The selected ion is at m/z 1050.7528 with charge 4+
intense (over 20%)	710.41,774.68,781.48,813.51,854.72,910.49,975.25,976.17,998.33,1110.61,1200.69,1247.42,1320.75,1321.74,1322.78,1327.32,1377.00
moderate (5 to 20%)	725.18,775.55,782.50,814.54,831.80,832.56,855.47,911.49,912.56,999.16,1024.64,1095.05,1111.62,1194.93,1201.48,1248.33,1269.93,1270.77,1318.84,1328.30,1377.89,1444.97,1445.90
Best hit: NPFNKPN(deam)IETGENHN(deam)GQSISNENDVKPISIEAPQFYR
Match confidence: very weak
Not ruled out: NPFNKPNIETGENHN(deam)GQSISNEN(deam)DVKPISIEAPQFYR (very weak); N(deam)PFNKPNIETGENHN(deam)GQSISNENDVKPISIEAPQFYR (very weak); NPFN(deam)KPNIETGENHN(deam)GQSISNENDVKPISIEAPQFYR (very weak)
The site of the modification is ambiguous.
Measured neutral mass: 4198.982 Da
Annotation for the first candidate:
ion	m/z
y5	710.41
y6	781.48
y7	910.49
y9	1110.61
y11	1320.75
y12++	725.18
y13++	774.68
y32+++	1200.69
b7	813.51
b23++	1269.93
b24++	1327.32
b25++	1377.00
y22+++ or y14++	831.80
b7 M+1	814.54
y7 M+1	911.49
y9 M+1	1111.62
y11 M+1	1321.74

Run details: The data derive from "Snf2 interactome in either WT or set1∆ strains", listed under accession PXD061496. This one is from Saccharomyces cerevisiae. Sample conditions: material: Snf2-GFP affinity purification; extract: GFP nanobody pull-down, in-gel trypsin digest. Peptides were produced with trypsin as the protease. Instrument for these spectra: Orbitrap Fusion. Fragments were measured at unit resolution, so match them within 0.5 m/z.